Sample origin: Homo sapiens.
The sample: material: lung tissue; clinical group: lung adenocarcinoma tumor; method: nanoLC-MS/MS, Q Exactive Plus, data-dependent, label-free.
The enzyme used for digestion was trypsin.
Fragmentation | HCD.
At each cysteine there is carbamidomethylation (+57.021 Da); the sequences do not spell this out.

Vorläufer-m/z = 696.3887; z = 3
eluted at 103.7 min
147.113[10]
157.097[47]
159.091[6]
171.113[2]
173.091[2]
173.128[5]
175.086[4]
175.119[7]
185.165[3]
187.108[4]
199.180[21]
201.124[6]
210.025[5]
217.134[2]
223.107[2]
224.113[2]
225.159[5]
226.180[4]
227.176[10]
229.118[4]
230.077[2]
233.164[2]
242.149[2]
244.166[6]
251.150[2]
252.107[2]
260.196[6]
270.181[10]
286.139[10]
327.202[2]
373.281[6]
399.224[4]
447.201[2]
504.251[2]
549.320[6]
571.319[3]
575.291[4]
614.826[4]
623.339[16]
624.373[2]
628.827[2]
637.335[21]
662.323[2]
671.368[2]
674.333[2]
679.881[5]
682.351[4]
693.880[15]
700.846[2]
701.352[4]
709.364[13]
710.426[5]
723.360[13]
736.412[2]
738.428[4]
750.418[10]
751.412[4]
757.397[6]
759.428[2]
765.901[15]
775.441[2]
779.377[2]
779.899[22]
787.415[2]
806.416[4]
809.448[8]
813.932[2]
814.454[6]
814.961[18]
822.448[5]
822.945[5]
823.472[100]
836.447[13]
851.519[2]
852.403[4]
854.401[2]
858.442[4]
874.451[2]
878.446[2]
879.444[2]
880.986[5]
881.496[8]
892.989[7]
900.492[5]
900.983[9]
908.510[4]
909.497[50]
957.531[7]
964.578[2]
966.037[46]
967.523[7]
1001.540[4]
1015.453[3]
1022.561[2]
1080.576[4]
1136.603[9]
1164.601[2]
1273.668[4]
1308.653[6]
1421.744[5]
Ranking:
1. (carb)-ILGDPEALRDLLNNHILK [very likely, 90%]
Modified residues: carbamylation on the N-terminus | Molecular formula: C92H155N27O28 | Monoisotopic mass: 2086.1535 Da | Precursor error: -4.4 ppm | Share of listed intensity explained: 51% | Bonds covered: 9 of 17 | Protein's organism: Homo sapiens | Order not fixed by the main ion series: P5-E6, A7-L12, N13-H15
What each peak is: y1 at 147.11, b1 at 157.10, internal LG at 171.11, internal LL-CO at 199.18, internal DL-CO at 201.12, internal NH-CO at 224.11, internal LL at 227.18, internal DL at 229.12, internal HI at 251.15, internal NH at 252.11, y2 at 260.20, b2 at 270.18, internal LGD at 286.14, b3 at 327.20, y3 at 373.28, internal PEALRD at 682.35, y12 2+ at 710.43, y6 at 738.43, y14-NH3 2+ at 814.96, y14 2+ at 823.47, y15 2+ at 880.99, y16-H2O 2+ at 900.49, y16-NH3 2+ at 900.98, y16 2+ at 909.50, y17-NH3 2+ at 957.53, y17 2+ at 966.04